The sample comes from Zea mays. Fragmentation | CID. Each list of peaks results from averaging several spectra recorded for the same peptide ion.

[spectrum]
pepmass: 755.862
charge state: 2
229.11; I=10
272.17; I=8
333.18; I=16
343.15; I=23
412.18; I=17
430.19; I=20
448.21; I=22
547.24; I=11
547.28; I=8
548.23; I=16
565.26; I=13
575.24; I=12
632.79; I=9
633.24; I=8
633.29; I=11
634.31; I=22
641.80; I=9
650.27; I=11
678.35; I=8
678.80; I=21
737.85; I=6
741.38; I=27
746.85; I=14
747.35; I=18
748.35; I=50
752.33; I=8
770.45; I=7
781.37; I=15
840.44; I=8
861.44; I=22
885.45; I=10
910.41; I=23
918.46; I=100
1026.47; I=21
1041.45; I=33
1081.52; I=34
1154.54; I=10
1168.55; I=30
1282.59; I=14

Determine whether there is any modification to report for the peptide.
No reportable modification.

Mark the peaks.
333.18 is y2 +WK, 448.21 is y3 +D, 547.28 is y4 +V, 634.31 is y5 +S, 748.35 is y6 +N, 861.44 is y7 +L, 918.46 is y8 +G, 1081.52 is y9 +Y, 1168.55 is y10 +S, 1282.59 is y11 +N, 641.80 is y11^2, 229.11 is b2 +DL, 343.15 is b3 +N, 430.19 is b4 +S, 650.27 is b6 +YG, 632.79 is y11-H2O^2, 633.29 is y11-NH3^2, 412.18 is b4-H2O, 575.24 is b5-H2O, 633.24 is b6-NH3, 746.85 is prec-H2O^2, 747.35 is prec-NH3^2

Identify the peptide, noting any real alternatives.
{"DLNSYGLNSVDWK": "99%"}